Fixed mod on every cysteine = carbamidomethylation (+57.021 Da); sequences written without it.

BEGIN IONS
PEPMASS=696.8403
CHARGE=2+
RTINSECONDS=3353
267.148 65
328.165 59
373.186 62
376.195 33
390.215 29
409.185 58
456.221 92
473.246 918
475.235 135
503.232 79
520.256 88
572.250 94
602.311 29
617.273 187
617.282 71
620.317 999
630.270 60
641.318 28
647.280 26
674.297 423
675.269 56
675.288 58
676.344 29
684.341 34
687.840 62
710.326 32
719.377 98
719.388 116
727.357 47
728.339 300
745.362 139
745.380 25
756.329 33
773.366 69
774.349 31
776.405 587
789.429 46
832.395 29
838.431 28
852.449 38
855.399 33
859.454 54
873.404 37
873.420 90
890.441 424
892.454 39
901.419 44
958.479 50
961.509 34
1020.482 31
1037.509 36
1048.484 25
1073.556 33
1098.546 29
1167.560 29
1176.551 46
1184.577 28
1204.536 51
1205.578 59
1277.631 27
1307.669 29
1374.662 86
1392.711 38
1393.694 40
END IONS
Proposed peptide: (pyro)-QPFFNGVFPSNR
Match confidence: near certain
Alternatives: none
Modifications: cyclisation to pyroglutamate on the N-terminus; Molecular formula: C66H89N17O17; Precursor error: +2.7 ppm; Matched intensity: 67%; Cleavages seen: 9 of 11; Observed mass: 1391.666 Da; Order taken from the database: S10-R12
Interpreted peaks: 328.165 a3+, 376.195 y3+, 409.185 internal FFN, 456.221 y4-NH3+, 473.246 y4+, 475.235 a4+, 503.232 b4+, 602.311 y5-H2O+, 617.273 b5+, 620.317 y5+, 641.318 y11++, 674.297 b6+, 687.840 p-H2O++, 719.388 y6+, 756.329 b7-NH3+, 773.366 b7+, 776.405 y7+, 873.420 y8-NH3+, 890.441 y8+, 1020.482 y9-NH3+, 1037.509 y9+, 1167.560 y10-NH3+, 1184.577 y10+

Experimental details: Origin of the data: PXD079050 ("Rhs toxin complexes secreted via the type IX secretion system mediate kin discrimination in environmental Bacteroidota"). Source species: Chryseobacterium nematophagum. Sample details: material: culture supernatant (secreted proteins); time: overnight culture; extract: TCA precipitation. Cleavage enzyme: trypsin. Note that the instrument was timsTOF HT.